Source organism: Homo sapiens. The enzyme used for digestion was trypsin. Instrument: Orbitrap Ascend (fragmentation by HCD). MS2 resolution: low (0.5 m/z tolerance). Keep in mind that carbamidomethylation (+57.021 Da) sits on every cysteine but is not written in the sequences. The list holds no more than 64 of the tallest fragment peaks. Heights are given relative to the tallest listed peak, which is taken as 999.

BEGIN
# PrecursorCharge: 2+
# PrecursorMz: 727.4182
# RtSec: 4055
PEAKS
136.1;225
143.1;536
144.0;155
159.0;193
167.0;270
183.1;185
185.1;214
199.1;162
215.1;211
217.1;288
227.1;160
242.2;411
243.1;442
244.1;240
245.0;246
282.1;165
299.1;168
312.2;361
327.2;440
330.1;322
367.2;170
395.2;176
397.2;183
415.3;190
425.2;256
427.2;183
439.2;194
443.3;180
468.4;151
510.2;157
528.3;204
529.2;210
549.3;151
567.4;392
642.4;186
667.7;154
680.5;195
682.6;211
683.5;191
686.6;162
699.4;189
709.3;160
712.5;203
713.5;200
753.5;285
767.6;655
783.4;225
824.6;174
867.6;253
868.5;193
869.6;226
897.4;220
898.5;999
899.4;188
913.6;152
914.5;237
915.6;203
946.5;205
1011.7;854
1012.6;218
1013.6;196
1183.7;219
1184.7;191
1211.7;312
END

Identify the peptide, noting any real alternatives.
IESILMSLPLTAR(+10)
Posterior probability: 99%

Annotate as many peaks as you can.
185.1 = y1 | 567.4 = y5 | 680.5 = y6 | 767.6 = y7 | 898.5 = y8 | 1011.7 = y9 | 1211.7 = y11 | 243.1 = b2 | 330.1 = b3 | 443.3 = b4 | 312.2 = b3-H2O | 869.6 = b8-H2O | 215.1 = a2 | 415.3 = a4 | 528.3 = a5 | 899.4 = y8+i | 1012.6 = y9+i

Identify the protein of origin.
Oxygen-dependent coproporphyrinogen-III oxidase, mitochondrial (CPOX, P36551), residues 414 to 426.